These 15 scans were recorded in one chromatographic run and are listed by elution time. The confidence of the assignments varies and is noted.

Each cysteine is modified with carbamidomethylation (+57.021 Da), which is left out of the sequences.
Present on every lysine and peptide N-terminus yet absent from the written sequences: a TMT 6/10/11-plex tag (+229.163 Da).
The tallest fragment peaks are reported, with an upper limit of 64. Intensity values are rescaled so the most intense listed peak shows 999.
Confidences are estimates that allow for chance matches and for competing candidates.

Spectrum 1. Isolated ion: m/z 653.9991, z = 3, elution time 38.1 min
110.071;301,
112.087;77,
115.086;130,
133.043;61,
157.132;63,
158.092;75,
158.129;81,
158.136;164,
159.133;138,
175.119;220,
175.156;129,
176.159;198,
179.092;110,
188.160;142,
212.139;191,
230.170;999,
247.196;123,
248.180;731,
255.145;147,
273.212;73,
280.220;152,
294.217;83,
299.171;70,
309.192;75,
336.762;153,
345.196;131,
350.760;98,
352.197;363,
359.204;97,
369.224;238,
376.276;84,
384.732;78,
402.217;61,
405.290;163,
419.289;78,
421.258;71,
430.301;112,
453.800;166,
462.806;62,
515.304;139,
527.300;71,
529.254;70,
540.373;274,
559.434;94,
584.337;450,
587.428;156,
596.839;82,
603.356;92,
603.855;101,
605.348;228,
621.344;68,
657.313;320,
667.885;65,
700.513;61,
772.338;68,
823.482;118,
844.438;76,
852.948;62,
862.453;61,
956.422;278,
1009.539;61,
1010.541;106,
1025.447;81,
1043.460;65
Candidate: KLHS(ph)PSDQCPPR - firm, 99%
Assigned peaks:
m/z 110.071: imm(H)
m/z 112.087: imm(R-NH3)
m/z 133.043: imm(C(cam))
m/z 158.092: y1-NH3
m/z 175.119: y1
m/z 230.170: whole tag
m/z 255.145: y2-NH3
m/z 294.217: b1++
m/z 350.760: b2++
m/z 352.197: y3-NH3
m/z 369.224: y3
m/z 419.289: b3++
m/z 453.800: b4-H3PO4++
m/z 529.254: y4
m/z 559.434: a1
m/z 587.428: b1
m/z 603.356: b7-H3PO4++
m/z 603.855: b7-H3PO4++ isotope
m/z 621.344: prec-H3PO4+++
m/z 657.313: y5
m/z 700.513: b2
m/z 772.338: y6
m/z 956.422: y8
m/z 1025.447: y9-H3PO4

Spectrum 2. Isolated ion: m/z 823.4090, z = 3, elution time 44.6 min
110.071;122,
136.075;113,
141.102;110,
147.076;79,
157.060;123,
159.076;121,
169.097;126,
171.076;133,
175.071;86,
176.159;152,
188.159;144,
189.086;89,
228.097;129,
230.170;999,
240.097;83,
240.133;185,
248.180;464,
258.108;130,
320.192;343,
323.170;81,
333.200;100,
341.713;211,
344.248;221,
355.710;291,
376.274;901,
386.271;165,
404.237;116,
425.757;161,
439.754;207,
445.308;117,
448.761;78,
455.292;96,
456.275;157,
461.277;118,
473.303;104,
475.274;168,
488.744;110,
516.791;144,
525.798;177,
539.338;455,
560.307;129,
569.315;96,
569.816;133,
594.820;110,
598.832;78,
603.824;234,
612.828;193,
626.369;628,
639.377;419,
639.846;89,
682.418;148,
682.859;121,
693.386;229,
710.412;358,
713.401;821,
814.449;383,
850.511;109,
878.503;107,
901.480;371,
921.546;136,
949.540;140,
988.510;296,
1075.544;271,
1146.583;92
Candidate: RSPS(ph)APAATSSASSSTSSYK - firm, 98%
Assigned peaks:
m/z 136.075: imm(Y)
m/z 141.102: AP-CO internal
m/z 147.076: SS-CO internal
m/z 157.060: SS-H2O internal
m/z 159.076: SA internal
m/z 169.097: AP internal
m/z 171.076: TS-H2O internal
m/z 175.071: SS internal
m/z 189.086: TS internal
m/z 230.170: whole tag
m/z 240.133: APA internal
m/z 320.192: b4-H3PO4++
m/z 355.710: b5-H3PO4++
m/z 376.274: y1
m/z 386.271: b1
m/z 404.237: b6-H3PO4++
m/z 439.754: b7-H3PO4++
m/z 445.308: a2
m/z 455.292: b2-H2O
m/z 456.275: b2-NH3
m/z 473.303: b2
m/z 475.274: b8-H3PO4++
m/z 488.744: b7++
m/z 525.798: b9-H3PO4++
m/z 539.338: y2
m/z 569.315: b10-H3PO4++
m/z 569.816: b10-H3PO4++ isotope
m/z 612.828: b11-H3PO4++
m/z 626.369: y3
m/z 639.377: b4-H3PO4
m/z 710.412: b5-H3PO4
m/z 713.401: y4
m/z 814.449: y5
m/z 878.503: b7-H3PO4
m/z 901.480: y6
m/z 949.540: b8-H3PO4
m/z 988.510: y7
m/z 1075.544: y8
m/z 1146.583: y9

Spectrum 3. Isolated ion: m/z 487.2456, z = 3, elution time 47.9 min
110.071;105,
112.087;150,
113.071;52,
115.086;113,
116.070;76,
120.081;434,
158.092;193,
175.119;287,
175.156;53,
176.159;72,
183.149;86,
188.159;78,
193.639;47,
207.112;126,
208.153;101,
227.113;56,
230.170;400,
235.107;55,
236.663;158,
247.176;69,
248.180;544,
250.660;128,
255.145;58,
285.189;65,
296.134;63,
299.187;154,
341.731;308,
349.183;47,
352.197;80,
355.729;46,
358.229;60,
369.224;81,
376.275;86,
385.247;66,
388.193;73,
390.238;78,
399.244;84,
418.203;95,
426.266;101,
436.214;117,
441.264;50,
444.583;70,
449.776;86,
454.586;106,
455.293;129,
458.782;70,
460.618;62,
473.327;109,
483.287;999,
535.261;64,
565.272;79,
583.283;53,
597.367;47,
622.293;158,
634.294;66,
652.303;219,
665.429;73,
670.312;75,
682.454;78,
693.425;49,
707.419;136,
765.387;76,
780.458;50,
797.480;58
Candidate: RGGPISFS(ph)SSR - tentative, 50%; or RGGPIS(ph)FSSSR - tentative, 40%; or RGGPISFSSS(ph)R - speculative, 10%
Positional isomers that this scan does not fully resolve.
Assigned peaks (best match):
m/z 112.087: imm(R-NH3)
m/z 120.081: imm(F)
m/z 158.092: y1-NH3
m/z 175.119: y1
m/z 193.639: b1++
m/z 207.112: SF-CO internal
m/z 230.170: whole tag
m/z 235.107: SF internal
m/z 250.660: b3++
m/z 299.187: b4++
m/z 349.183: y3
m/z 355.729: b5++
m/z 390.238: b6-H2O++
m/z 399.244: b6++
m/z 418.203: y4-H3PO4
m/z 426.266: b2-NH3
m/z 454.586: prec-H3PO4+++
m/z 483.287: b3-NH3
m/z 565.272: y5-H3PO4
m/z 597.367: b4
m/z 652.303: y6-H3PO4
m/z 693.425: b5-NH3
m/z 765.387: y7-H3PO4
m/z 780.458: b6-NH3
m/z 797.480: b6

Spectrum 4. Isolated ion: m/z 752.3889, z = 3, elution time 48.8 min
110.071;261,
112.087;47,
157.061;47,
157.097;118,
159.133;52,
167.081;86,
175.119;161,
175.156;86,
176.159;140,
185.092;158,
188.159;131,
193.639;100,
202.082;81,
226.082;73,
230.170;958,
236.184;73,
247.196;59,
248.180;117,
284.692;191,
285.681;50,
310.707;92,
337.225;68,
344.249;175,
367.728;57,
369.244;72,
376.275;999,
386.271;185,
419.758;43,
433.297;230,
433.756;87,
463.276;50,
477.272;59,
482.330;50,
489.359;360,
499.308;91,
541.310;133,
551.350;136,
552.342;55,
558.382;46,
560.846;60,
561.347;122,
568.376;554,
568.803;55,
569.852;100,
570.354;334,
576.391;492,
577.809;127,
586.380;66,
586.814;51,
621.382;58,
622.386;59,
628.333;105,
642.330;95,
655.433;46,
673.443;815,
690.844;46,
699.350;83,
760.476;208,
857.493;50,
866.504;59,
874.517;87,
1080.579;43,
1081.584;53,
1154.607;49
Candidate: RLS(ph)PSNSSNENSPSIK - good, 95%
Assigned peaks:
m/z 112.087: imm(R-NH3)
m/z 157.097: PS-CO internal
m/z 167.081: PS-H2O internal
m/z 185.092: PS internal
m/z 193.639: b1++
m/z 202.082: SN internal
m/z 230.170: whole tag
m/z 284.692: b3-H3PO4++
m/z 337.225: y4++
m/z 376.275: y1
m/z 386.271: b1
m/z 433.756: b6-H3PO4++
m/z 477.272: b7-H3PO4++
m/z 482.330: b2-NH3
m/z 489.359: y2
m/z 558.382: y3-H2O
m/z 568.376: b3-H3PO4
m/z 576.391: y3
m/z 577.809: b9-H3PO4++
m/z 642.330: b10-H3PO4++
m/z 655.433: y4-H2O
m/z 673.443: y4
m/z 699.350: b11-H3PO4++
m/z 760.476: y5
m/z 857.493: y6-NH3
m/z 866.504: b6-H3PO4
m/z 874.517: y6
m/z 1154.607: b9-H3PO4

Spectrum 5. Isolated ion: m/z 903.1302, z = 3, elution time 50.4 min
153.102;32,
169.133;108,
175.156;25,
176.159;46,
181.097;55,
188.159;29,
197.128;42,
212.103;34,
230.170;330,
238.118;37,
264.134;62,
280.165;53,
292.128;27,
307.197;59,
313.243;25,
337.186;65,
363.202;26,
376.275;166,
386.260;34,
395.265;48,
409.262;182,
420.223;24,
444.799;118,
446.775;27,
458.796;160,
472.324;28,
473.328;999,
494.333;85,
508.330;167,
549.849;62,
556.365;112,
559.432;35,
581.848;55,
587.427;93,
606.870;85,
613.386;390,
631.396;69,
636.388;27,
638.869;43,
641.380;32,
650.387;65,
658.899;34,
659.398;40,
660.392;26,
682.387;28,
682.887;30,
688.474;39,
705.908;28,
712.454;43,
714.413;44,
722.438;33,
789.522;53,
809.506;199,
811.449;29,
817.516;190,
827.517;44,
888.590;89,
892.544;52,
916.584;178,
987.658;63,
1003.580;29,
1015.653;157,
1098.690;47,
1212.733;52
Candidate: KTEVVM(ox)NSQQT(ph)PVGT(ph)PK - firm, 98%
Assigned peaks:
m/z 169.133: PV-CO internal
m/z 197.128: PV internal
m/z 230.170: whole tag
m/z 307.197: y4-H3PO4++
m/z 376.275: y1
m/z 409.262: b3++
m/z 458.796: b4++
m/z 473.328: y2
m/z 508.330: b5++
m/z 556.365: y3-H3PO4
m/z 559.432: a1
m/z 581.848: b6++
m/z 587.427: b1
m/z 613.386: y4-H3PO4
m/z 638.869: b7++
m/z 682.387: b8++
m/z 682.887: b8++ isotope
m/z 688.474: b2
m/z 712.454: y5-H3PO4
m/z 789.522: a3
m/z 809.506: y6-H3PO4
m/z 817.516: b3
m/z 888.590: a4
m/z 916.584: b4
m/z 987.658: a5
m/z 1015.653: b5
m/z 1098.690: b6-CH4SO
m/z 1212.733: b7-CH4SO

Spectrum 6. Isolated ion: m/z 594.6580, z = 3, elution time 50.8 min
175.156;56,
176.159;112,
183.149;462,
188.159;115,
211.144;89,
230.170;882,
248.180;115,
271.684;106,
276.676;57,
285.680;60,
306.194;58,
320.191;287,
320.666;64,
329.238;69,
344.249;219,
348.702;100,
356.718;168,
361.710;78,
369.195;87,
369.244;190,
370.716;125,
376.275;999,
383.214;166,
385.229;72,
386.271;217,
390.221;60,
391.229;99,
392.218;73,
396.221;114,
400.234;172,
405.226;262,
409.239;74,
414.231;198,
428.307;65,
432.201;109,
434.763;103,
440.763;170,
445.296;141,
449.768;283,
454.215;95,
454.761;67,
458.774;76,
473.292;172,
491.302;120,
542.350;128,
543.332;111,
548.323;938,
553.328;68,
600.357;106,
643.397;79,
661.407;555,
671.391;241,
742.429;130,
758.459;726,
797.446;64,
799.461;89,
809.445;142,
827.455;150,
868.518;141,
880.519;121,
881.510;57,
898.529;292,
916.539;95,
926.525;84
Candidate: RPSS(ph)TSVPLGDK - fair, 75%; or RPS(ph)STSVPLGDK - speculative, 15%; or RPSST(ph)SVPLGDK - speculative, 5%
Positional isomers that this scan does not fully resolve.
Assigned peaks (best match):
m/z 183.149: PL-CO internal
m/z 211.144: PL internal
m/z 230.170: whole tag
m/z 276.676: b3-H2O++
m/z 285.680: b3++
m/z 320.191: b4-H3PO4++
m/z 370.716: b5-H3PO4++
m/z 376.275: y1
m/z 386.271: b1
m/z 414.231: b6-H3PO4++
m/z 454.215: b6-H2O++
m/z 473.292: y2-H2O
m/z 491.302: y2
m/z 548.323: y3
m/z 553.328: b3-NH3
m/z 643.397: y4-H2O
m/z 661.407: y4
m/z 758.459: y5
m/z 827.455: b6-H3PO4
m/z 926.525: b7-H3PO4

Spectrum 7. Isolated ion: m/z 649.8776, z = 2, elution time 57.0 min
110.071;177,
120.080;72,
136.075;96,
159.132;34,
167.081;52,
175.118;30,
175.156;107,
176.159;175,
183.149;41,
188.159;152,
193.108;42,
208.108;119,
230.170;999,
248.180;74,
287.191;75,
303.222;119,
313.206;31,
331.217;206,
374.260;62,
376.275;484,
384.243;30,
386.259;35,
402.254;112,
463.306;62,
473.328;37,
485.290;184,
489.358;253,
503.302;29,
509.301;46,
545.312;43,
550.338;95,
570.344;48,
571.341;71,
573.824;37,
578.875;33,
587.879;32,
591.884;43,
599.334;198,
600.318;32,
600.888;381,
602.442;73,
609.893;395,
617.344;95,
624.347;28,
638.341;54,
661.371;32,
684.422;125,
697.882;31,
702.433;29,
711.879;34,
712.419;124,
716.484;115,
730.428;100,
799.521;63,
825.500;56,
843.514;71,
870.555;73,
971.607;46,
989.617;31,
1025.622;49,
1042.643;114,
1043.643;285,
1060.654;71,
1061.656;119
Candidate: TAT(ph)NIIK - good, 85%; or TAT(ph)NLLK - speculative, 10%
The I/L forms fit the peaks equally well.
Assigned peaks (best match):
m/z 230.170: whole tag
m/z 303.222: a1
m/z 331.217: b1
m/z 374.260: a2
m/z 376.275: y1
m/z 384.243: b2-H2O
m/z 402.254: b2
m/z 485.290: b3-H3PO4
m/z 489.358: y2
m/z 599.334: b4-H3PO4
m/z 600.888: prec-H3PO4++
m/z 602.442: y3
m/z 712.419: b5-H3PO4
m/z 716.484: y4
m/z 799.521: y5-H3PO4
m/z 825.500: b6-H3PO4
m/z 870.555: y6-H3PO4

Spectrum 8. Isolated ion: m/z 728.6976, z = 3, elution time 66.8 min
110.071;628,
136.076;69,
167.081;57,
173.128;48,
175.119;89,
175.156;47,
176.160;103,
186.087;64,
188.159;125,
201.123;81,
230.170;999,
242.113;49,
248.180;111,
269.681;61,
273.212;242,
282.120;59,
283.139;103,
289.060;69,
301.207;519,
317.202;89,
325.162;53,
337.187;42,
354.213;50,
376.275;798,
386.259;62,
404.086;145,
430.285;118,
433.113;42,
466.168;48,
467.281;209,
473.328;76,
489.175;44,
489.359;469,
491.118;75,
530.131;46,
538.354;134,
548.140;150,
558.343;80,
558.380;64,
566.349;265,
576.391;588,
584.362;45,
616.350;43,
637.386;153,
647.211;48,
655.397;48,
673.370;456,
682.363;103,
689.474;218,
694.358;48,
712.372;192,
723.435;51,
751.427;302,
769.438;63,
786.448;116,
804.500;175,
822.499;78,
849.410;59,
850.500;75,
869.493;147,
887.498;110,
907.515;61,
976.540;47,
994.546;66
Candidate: SIQDLTVTGTEPGQVS(ph)SR - tentative, 40%; or SIQDLTVTGTEPGQVSS(ph)R - speculative, 30%; or SIQDLTVT(ph)GTEPGQVSSR - speculative, 10%; or SIQDLTVTGT(ph)EPGQVSSR - speculative, 5%
Positional isomers that this scan does not fully resolve.
Assigned peaks (best match):
m/z 175.119: y1
m/z 230.170: whole tag
m/z 317.202: b1
m/z 430.285: b2
m/z 558.343: b3
m/z 673.370: b4
m/z 712.372: y7-H3PO4
m/z 786.448: b5
m/z 869.493: b6-H2O
m/z 887.498: b6

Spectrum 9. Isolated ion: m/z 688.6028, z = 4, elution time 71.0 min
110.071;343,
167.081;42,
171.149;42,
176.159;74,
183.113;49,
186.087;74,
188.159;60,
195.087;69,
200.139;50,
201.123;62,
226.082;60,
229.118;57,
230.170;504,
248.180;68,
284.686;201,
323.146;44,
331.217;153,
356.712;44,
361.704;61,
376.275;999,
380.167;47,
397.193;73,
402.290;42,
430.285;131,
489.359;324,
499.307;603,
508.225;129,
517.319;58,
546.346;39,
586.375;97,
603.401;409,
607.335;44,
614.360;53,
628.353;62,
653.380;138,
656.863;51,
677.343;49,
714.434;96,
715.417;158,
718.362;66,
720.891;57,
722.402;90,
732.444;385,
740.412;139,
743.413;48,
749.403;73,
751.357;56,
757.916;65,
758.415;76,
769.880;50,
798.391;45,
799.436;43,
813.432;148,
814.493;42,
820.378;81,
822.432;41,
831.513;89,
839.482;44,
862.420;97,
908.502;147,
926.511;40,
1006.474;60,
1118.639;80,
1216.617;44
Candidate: TVS(ph)PGSVS(ph)PIHGQGQVVENLK - firm, 98%
Assigned peaks:
m/z 110.071: imm(H)
m/z 186.087: GQ internal
m/z 195.087: HG internal
m/z 201.123: VE-CO internal
m/z 229.118: VE internal
m/z 230.170: whole tag
m/z 323.146: HGQ internal
m/z 331.217: b1
m/z 376.275: y1
m/z 380.167: HGQG internal
m/z 402.290: a2
m/z 430.285: b2
m/z 489.359: y2
m/z 499.307: b3-H3PO4
m/z 586.375: y3-NH3
m/z 603.401: y3
m/z 653.380: b5-H3PO4
m/z 677.343: b11-H3PO4++
m/z 714.434: y4-H2O
m/z 715.417: y4-NH3
m/z 732.444: y4
m/z 740.412: b6-H3PO4
m/z 751.357: b5
m/z 769.880: b13-H3PO4++
m/z 798.391: b14-H3PO4++
m/z 814.493: y5-NH3
m/z 820.378: b6-H2O
m/z 831.513: y5
m/z 839.482: b7-H3PO4
m/z 862.420: b15-H3PO4++
m/z 1006.474: b8-H3PO4
m/z 1216.617: b10-H3PO4

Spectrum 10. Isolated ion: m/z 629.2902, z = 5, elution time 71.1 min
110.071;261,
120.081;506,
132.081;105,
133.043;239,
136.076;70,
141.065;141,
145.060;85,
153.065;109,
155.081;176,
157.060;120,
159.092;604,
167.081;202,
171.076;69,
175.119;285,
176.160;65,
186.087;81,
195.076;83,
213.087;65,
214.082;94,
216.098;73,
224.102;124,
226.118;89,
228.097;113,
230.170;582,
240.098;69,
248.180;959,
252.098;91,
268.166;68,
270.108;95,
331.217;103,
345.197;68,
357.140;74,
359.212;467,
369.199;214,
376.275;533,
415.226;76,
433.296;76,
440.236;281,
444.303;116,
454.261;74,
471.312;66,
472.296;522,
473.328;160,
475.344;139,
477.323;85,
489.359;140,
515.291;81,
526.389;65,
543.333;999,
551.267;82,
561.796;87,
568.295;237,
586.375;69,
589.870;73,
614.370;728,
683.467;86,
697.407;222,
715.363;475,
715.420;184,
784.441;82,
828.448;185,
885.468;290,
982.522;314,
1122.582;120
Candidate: EIAATCSGTEWGQSSGAAS(ph)PGLFQAGHR - good, 95%
Assigned peaks:
m/z 110.071: imm(H)
m/z 120.081: imm(F)
m/z 133.043: imm(C(cam))
m/z 145.060: SG internal
m/z 155.081: PG internal
m/z 159.092: imm(W)
m/z 175.119: y1
m/z 186.087: GQ internal
m/z 216.098: QS internal
m/z 230.170: whole tag
m/z 268.166: PGL internal
m/z 331.217: a1
m/z 359.212: b1
m/z 369.199: y3
m/z 440.236: y4
m/z 444.303: a2
m/z 472.296: b2
m/z 543.333: b3
m/z 551.267: y5-NH3
m/z 561.796: y11-H3PO4++
m/z 568.295: y5
m/z 586.375: a4
m/z 614.370: b4
m/z 697.407: b5-H2O
m/z 715.363: y6
m/z 715.420: b5
m/z 828.448: y7
m/z 885.468: y8
m/z 982.522: y9
m/z 1122.582: y11-H3PO4

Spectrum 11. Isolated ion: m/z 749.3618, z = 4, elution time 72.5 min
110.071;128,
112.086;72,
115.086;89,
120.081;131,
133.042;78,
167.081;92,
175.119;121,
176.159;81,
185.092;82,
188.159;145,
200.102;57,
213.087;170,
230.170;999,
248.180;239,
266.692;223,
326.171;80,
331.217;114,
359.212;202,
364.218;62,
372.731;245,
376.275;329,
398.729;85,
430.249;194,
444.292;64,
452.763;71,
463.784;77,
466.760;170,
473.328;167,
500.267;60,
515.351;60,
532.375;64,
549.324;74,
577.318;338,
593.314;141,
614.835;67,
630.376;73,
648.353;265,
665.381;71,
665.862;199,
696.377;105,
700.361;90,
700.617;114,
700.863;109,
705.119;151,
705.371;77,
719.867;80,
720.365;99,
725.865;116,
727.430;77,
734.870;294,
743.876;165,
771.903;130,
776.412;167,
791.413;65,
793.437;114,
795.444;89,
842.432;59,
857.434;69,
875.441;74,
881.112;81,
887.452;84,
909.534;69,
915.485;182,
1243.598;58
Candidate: EAFAQRPSS(ph)APDLMCLS(ph)PDRK - tentative, 60%; or EAFAQRPS(ph)SAPDLMCLS(ph)PDRK - speculative, 25%
Positional isomers that this scan does not fully resolve.
Assigned peaks (best match):
m/z 112.086: imm(R-NH3)
m/z 120.081: imm(F)
m/z 133.042: imm(C(cam))
m/z 167.081: PS-H2O internal
m/z 185.092: PS internal
m/z 200.102: AQ internal
m/z 213.087: PD internal
m/z 230.170: whole tag
m/z 266.692: y2++
m/z 326.171: PDL internal
m/z 331.217: a1
m/z 359.212: b1
m/z 364.218: y4-NH3++
m/z 372.731: y4++
m/z 376.275: y1
m/z 430.249: b2
m/z 463.784: y6-H3PO4++
m/z 466.760: b6++
m/z 515.351: y2-NH3
m/z 532.375: y2
m/z 549.324: a3
m/z 577.318: b3
m/z 593.314: b9-H3PO4++
m/z 630.376: y3-NH3
m/z 648.353: b4
m/z 665.862: y9-H3PO4++
m/z 727.430: y4-NH3
m/z 734.870: b12-H3PO4++
m/z 771.903: y11-H3PO4++
m/z 776.412: b5
m/z 791.413: b13-H3PO4++
m/z 915.485: b6-NH3

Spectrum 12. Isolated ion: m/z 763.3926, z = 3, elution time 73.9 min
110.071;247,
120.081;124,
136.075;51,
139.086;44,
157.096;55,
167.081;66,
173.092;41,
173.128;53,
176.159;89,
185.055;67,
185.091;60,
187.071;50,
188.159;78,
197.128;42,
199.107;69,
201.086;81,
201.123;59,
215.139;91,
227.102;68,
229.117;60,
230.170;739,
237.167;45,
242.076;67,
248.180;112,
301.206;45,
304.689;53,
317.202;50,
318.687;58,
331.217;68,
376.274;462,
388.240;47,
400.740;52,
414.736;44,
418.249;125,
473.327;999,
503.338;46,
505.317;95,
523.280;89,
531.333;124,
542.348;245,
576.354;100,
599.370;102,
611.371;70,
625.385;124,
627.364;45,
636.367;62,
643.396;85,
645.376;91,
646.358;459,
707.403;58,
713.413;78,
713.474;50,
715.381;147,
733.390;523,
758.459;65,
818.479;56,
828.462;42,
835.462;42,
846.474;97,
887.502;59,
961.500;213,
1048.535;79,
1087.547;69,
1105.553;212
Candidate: TSIDSIDSGVELTTS(ph)PK - good, 95%
Assigned peaks:
m/z 157.096: GV internal
m/z 173.128: SI-CO internal
m/z 197.128: LT-H2O internal
m/z 201.123: SI internal
m/z 215.139: LT internal
m/z 229.117: ID internal
m/z 230.170: whole tag
m/z 237.167: y2++
m/z 331.217: b1
m/z 376.274: y1
m/z 418.249: b2
m/z 473.327: y2
m/z 503.338: a3
m/z 531.333: b3
m/z 542.348: y3-H3PO4
m/z 643.396: y4-H3PO4
m/z 646.358: b4
m/z 715.381: b5-H2O
m/z 733.390: b5
m/z 818.479: a6
m/z 828.462: b6-H2O
m/z 846.474: b6
m/z 961.500: b7
m/z 1048.535: b8
m/z 1087.547: b9-H2O
m/z 1105.553: b9

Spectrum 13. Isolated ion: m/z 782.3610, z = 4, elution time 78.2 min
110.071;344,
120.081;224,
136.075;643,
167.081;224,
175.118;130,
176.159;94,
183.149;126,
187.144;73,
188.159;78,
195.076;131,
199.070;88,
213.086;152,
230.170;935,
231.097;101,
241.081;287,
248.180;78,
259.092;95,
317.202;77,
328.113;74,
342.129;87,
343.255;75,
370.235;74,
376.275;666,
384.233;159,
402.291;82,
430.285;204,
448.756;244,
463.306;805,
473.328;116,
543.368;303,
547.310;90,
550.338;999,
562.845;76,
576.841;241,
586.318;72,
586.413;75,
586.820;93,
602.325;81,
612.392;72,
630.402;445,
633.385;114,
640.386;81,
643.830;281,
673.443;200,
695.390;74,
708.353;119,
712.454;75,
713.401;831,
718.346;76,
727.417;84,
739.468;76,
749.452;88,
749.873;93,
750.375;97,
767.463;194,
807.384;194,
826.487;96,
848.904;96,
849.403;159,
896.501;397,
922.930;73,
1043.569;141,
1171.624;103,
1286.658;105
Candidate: SLLSHEFQDETDT(ph)EEETLYSSK - speculative, 35%; or SLLSHEFQDETDTEEET(ph)LYSSK - speculative, 30%; or SLLSHEFQDET(ph)DTEEETLYSSK - speculative, 25%
Positional isomers that this scan does not fully resolve.
Assigned peaks (best match):
m/z 110.071: imm(H)
m/z 120.081: imm(F)
m/z 136.075: imm(Y)
m/z 213.086: ET-H2O internal
m/z 230.170: whole tag
m/z 231.097: ET internal
m/z 241.081: EE-H2O internal
m/z 259.092: EE internal
m/z 317.202: b1
m/z 376.275: y1
m/z 384.233: b5++
m/z 402.291: a2
m/z 430.285: b2
m/z 448.756: b6++
m/z 463.306: y2
m/z 543.368: b3
m/z 550.338: y3
m/z 586.318: b8++
m/z 586.820: b8++ isotope
m/z 612.392: b4-H2O
m/z 630.402: b4
m/z 643.830: b9++
m/z 695.390: y4-H2O
m/z 708.353: b10++
m/z 713.401: y4
m/z 739.468: a5
m/z 749.452: b5-H2O
m/z 749.873: b11-H2O++
m/z 750.375: b11-H2O++ isotope
m/z 767.463: b5
m/z 807.384: b12-H2O++
m/z 826.487: y5
m/z 896.501: b6
m/z 1043.569: b7
m/z 1171.624: b8
m/z 1286.658: b9

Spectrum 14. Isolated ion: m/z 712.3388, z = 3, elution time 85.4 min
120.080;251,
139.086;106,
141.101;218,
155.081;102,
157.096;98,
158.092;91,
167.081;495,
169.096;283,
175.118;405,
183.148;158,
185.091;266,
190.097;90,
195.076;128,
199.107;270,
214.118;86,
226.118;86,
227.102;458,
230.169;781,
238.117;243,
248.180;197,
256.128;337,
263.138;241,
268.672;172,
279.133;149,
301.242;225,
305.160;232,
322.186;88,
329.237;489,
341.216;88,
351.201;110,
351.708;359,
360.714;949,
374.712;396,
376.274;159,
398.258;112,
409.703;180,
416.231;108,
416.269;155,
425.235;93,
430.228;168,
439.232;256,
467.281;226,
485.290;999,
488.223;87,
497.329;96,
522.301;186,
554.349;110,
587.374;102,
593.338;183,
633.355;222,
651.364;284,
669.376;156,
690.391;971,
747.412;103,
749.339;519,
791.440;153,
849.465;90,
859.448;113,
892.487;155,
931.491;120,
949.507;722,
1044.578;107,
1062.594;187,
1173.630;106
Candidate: VSS(ph)PS(ph)PELGTTPASIFR - firm, 98%
Assigned peaks:
m/z 120.080: imm(F)
m/z 141.101: PA-CO internal
m/z 158.092: y1-NH3
m/z 169.096: PA internal
m/z 175.118: y1
m/z 199.107: TP internal
m/z 227.102: PE internal
m/z 230.169: whole tag
m/z 238.117: PAS-H2O internal
m/z 256.128: PAS internal
m/z 301.242: a1
m/z 305.160: y2-NH3
m/z 322.186: y2
m/z 329.237: b1
m/z 398.258: b2-H2O
m/z 416.269: b2
m/z 485.290: b3-H3PO4
m/z 522.301: y4
m/z 593.338: y5
m/z 690.391: y6
m/z 749.339: b5-H3PO4
m/z 791.440: y7
m/z 892.487: y8
m/z 931.491: y9-H2O
m/z 949.507: y9
m/z 1044.578: y10-H2O
m/z 1062.594: y10
m/z 1173.630: y11-H2O

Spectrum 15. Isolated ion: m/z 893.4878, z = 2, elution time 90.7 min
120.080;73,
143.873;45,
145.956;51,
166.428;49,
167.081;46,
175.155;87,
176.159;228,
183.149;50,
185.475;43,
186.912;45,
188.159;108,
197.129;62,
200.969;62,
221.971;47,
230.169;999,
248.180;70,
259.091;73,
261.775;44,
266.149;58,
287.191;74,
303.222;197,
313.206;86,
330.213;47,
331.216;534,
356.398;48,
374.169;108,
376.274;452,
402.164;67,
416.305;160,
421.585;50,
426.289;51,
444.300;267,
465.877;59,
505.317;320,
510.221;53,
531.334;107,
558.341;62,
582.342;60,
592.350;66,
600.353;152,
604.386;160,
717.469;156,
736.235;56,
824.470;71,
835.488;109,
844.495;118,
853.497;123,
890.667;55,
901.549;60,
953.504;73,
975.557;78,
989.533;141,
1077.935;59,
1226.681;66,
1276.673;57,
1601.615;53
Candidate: TISS(ph)LEEIVEK - good, 95%
Assigned peaks:
m/z 230.169: whole tag
m/z 259.091: EE internal
m/z 303.222: a1
m/z 331.216: b1
m/z 376.274: y1
m/z 416.305: a2
m/z 426.289: b2-H2O
m/z 444.300: b2
m/z 505.317: y2
m/z 531.334: b3
m/z 600.353: b4-H3PO4
m/z 604.386: y3
m/z 717.469: y4
m/z 844.495: prec-H3PO4++
m/z 975.557: y6

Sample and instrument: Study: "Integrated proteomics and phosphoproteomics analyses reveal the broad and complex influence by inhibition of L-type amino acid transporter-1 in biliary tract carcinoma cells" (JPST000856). Material from Homo sapiens was analysed. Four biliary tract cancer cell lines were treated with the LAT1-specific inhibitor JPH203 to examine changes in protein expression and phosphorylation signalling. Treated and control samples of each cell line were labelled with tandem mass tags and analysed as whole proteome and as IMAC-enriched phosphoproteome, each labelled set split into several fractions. The sample: strain: KKU-100; material: biliary tract cancer cells; extract: IMAC phosphopeptide enrichment. Enzyme used for proteolysis: trypsin. Which instrument? Q Exactive.